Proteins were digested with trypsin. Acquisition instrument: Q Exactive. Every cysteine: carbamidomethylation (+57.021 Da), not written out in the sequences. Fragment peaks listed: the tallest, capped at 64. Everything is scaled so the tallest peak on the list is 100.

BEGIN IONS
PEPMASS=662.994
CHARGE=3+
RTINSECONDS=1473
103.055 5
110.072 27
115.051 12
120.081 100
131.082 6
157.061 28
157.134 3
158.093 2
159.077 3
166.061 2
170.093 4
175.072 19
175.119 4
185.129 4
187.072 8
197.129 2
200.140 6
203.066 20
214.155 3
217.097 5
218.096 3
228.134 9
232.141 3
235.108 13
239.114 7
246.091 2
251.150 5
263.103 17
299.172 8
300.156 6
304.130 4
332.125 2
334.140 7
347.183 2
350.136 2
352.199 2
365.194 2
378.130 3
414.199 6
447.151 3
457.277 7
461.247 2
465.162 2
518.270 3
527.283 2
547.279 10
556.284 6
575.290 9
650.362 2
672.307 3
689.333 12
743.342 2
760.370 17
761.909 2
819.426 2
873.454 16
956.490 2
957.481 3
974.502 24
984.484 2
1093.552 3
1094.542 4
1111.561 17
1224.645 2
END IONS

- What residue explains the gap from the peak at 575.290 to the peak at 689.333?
  Observed 114.043, residue mass 114.043, matched to asparagine (N).

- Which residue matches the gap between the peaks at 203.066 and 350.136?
  Measured gap 147.070 versus residue mass 147.068: a match to phenylalanine (F).

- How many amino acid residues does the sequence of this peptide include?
  It has 19 residues.

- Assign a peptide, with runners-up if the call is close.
  SDFDALNIHTLANGGTQGR
Chance of being right: 0.99

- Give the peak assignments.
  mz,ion
175.119,y1
232.141,y2
461.247,y4
518.270,y5
575.290,y6
689.333,y7
760.370,y8
873.454,y9
974.502,y10
1111.561,y11
556.284,y11 2+
1224.645,y12
761.909,y15 2+
819.426,y16 2+
203.066,b2
350.136,b3
465.162,b4
158.093,y1-NH3
672.307,y7-NH3
743.342,y8-NH3
956.490,y10-H2O
957.481,y10-NH3
1093.552,y11-H2O
1094.542,y11-NH3
547.279,y11-H2O 2+
332.125,b3-H2O
447.151,b4-H2O
175.072,a2
115.051,internal-GG
131.082,internal-GT-CO
157.134,internal-AL-CO
159.077,internal-GT
185.129,internal-AL
187.072,internal-DA
200.140,internal-LN-CO
228.134,internal-LN
235.108,internal-DF-CO
239.114,internal-HT
251.150,internal-IH
263.103,internal-DF
299.172,internal-ALN
300.156,internal-DAL
334.140,internal-FDA
352.199,internal-IHT
365.194,internal-NIH
378.130,internal-DFD
414.199,internal-DALN
110.072,immonium H
120.081,immonium F

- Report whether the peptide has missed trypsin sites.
  Count: 0.